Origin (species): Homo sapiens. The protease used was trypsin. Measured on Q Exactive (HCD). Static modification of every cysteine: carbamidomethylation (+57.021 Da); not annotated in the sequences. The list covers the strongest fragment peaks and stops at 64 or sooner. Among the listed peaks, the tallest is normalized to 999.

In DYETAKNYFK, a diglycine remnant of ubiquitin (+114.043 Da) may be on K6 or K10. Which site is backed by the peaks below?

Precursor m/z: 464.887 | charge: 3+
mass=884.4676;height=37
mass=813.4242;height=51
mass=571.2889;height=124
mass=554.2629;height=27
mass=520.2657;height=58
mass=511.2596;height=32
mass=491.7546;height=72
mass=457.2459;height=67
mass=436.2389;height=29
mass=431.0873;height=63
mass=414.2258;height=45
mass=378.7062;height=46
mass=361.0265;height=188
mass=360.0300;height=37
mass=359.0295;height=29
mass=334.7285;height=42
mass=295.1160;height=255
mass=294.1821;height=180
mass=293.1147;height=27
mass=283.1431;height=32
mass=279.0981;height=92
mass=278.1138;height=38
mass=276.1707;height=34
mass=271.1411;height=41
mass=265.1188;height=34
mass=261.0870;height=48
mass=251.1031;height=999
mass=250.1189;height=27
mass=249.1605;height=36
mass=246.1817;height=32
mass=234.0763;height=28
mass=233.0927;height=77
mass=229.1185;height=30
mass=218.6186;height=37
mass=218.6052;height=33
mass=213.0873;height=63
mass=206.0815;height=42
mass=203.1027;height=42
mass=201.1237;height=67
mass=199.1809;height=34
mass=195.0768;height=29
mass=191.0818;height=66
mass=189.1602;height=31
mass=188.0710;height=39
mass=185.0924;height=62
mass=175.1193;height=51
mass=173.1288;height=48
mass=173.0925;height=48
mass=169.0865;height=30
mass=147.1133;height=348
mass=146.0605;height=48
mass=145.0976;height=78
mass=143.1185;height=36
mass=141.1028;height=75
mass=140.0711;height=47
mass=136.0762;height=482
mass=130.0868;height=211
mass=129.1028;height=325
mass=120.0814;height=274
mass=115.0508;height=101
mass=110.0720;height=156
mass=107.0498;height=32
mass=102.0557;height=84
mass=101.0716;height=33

The modification is located at K6, i.e. DYETAK(gg)NYFK. With the modification on K6 there is a fit to y_1 at 147.1133, y_2 at 294.1821 and y_3 at 457.2459; with it on K10 there is not.

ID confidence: very high
Assignments: 102.0557 = E immonium, 120.0814 = F immonium, 129.1028 = y_1-H2O, 130.0868 = y_1-NH3, 136.0762 = Y immonium, 145.0976 = int(TA-CO), 147.1133 = y_1, 173.0925 = int(TA), 250.1189 = int(NY-CO), 251.1031 = a_2, 261.0870 = b_2-H2O, 265.1188 = int(YE-CO), 276.1707 = y_2-H2O, 278.1138 = int(NY), 279.0981 = b_2, 293.1147 = int(YE), 294.1821 = y_2, 457.2459 = y_3, 554.2629 = y_4-NH3, 571.2889 = y_4, 813.4242 = y_5, 884.4676 = y_6